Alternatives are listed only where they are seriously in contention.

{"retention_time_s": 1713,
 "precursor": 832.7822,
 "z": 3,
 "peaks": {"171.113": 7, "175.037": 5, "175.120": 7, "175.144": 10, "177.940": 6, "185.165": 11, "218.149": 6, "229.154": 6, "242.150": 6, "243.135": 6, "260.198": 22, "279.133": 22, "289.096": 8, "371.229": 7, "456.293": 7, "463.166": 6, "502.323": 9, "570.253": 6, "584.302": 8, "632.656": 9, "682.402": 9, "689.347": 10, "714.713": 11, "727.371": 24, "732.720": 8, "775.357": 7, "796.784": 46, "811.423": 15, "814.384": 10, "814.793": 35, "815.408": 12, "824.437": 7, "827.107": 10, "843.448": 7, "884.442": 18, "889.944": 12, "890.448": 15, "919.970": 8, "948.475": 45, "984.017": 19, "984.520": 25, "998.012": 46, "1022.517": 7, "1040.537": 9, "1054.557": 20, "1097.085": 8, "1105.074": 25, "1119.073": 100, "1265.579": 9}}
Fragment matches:
185.165  a2
243.135  int EL
260.198  y2
371.229  y3-18
456.293  b4
502.323  y4
727.371  b12(2+)
811.423  b7
827.107  prec-17(3+)
843.448  y16(2+)
884.442  b16(2+)
919.970  b17(2+)
948.475  b18(2+)
998.012  b19(2+)
1054.557  b20(2+)
1119.073  b21(2+)
Interpretation: IVSRPEELREEDVGTGAGVLEIK
P(correct): 0.90
Next best: none in contention
Modified residues: none; Chemical formula: C107H182N30O38; Calculated mass: 2495.3231 Da; Precursor mass error: +0.7 ppm; Share of listed intensity explained: 47%; Bond coverage: 9 of 22; Order not shown by the fragments: I1-R4, P5-E7, L8-D12, V13-G16, I22-K23

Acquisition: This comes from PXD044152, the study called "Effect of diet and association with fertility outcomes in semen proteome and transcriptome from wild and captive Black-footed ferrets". The analysed material came from Mustela nigripes. Semen from wild and captive black-footed ferrets kept on different diets (wild prairie dog diet, control horsemeat diet, vitamin E supplemented diet, carcass diet) was profiled by proteomics and transcriptomics to explore links between diet, captivity and fertility. For proteomics, semen from animals of the same diet group was pooled because protein amounts were small. Sample conditions: material: semen (pooled by diet group); method: C18 nanoLC 60 min, Orbitrap Exploris 480, data-dependent acquisition. Proteins were proteolysed with trypsin.